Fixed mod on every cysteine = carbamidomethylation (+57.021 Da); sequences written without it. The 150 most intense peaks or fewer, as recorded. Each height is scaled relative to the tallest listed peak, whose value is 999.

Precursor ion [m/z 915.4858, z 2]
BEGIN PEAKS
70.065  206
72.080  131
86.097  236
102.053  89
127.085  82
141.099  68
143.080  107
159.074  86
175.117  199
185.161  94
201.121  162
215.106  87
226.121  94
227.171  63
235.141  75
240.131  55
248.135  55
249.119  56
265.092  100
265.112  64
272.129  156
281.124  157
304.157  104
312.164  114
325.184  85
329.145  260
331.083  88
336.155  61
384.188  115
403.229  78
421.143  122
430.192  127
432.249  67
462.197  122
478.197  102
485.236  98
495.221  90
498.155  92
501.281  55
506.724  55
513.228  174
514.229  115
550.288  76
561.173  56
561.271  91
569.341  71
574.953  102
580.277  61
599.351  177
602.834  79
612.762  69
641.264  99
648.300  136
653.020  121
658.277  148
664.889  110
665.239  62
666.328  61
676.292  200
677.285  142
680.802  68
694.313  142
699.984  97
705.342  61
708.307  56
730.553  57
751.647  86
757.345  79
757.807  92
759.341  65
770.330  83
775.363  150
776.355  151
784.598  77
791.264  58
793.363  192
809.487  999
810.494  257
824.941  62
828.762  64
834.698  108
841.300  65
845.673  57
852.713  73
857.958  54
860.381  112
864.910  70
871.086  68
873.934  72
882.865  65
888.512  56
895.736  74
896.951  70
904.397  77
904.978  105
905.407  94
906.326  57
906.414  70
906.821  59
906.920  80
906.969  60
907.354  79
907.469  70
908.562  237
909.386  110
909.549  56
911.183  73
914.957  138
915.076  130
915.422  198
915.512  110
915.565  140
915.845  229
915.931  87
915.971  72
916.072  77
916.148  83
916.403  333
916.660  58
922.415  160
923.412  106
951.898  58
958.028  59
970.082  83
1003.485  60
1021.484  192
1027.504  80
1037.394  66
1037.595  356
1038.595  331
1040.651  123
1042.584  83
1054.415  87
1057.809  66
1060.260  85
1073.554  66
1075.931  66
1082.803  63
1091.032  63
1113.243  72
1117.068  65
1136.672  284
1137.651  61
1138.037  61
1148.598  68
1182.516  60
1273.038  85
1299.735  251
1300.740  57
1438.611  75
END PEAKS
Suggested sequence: DVNTTYVEVPLPVVER, secure
PTMs: none
Monoisotopic mass: 1828.9571 Da
Mass error: -0.0 ppm
Bonds covered: 13 of 15
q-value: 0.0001
Protein: CBS domain-containing protein (HFX_0056, I3R0N9)
Location: 137-152
Observed mass: 1828.957 Da
Residues whose order the peaks leave open: P10-L11, P12-V13
Assignments:
- 809.487: y7
- 1037.595: y9
- 1038.595: y9 iso1
- 1136.672: y10
- 329.145: b3
- 810.494: y7 iso1
- 1299.735: y11
- 908.562: y8
- 86.097: Imm-L/I
- 70.065: Imm-P
- 676.292: b6-H2O
- 175.117: y1
- 793.363: b7
- 1021.484: b9
- 599.351: y5
- 513.228: b5-H2O
- 922.415: b8
- 776.355: b7-NH3
- 775.363: b7-H2O
- 694.313: b6
- 677.285: b6-NH3
- 72.080: Imm-V
- 430.192: b4
- 514.229: b5-H2O iso1
- 923.412: b8 iso1
- 304.157: y2
- 215.106: b2
- 403.229: y3
- 904.397: b8-H2O
- 907.469: precursor-NH3^2 iso1
- 1003.485: b9-H2O
- 906.969: precursor-NH3^2
- 1300.740: y11 iso1
- 857.958: y15^2

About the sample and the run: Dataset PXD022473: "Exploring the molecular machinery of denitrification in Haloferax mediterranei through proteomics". The specimen is from Haloferax mediterranei ATCC 33500. Sample details: strain: R-4 (ATCC 33500); material: membrane fraction (detergent micelles); genotype: wild type; treatment: anaerobic with 50 mM nitrate (denitrifying); time: 6 days anaerobic incubation; medium: 20% salt water with 0.5% yeast extract; extract: Triton X-100 solubilised membrane proteins; method: reversed-phase peptide LC, positive ESI QTOF, Auto MS/MS. The sample was digested using trypsin. For these spectra the fragmentation method was CID.